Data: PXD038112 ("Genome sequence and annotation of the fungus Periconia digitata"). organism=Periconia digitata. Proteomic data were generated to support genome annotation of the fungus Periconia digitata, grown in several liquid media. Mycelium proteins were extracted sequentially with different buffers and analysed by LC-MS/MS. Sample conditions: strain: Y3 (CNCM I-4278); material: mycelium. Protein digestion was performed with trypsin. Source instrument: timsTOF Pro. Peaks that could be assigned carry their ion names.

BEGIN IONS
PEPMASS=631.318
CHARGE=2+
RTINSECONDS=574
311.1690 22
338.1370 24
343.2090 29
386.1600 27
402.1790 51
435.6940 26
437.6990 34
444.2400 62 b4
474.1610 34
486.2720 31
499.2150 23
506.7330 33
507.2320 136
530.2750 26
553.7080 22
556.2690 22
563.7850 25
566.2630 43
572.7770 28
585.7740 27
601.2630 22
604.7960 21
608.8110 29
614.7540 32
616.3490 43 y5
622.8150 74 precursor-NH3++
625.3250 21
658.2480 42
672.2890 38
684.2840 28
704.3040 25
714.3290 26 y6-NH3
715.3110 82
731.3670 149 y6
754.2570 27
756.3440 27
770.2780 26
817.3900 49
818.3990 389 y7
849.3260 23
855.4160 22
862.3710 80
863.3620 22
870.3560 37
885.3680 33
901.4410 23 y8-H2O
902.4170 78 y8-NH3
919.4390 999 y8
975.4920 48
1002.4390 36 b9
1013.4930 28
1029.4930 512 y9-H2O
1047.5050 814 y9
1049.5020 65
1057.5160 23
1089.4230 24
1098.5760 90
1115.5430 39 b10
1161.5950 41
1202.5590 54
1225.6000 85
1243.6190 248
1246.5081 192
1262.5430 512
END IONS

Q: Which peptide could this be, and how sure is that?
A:
1. TLQTSDNQNIK (confidence 0.99)

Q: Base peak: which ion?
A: m/z 919.4390, ion y8, the last 8 residues (TSDNQNIK), charge 1+.

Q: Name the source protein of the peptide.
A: E3 ubiquitin ligase complex SCF subunit (PDIGIT_LOCUS6329, A0A9W4XQ39), residues 9 to 19.

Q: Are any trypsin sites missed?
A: None present.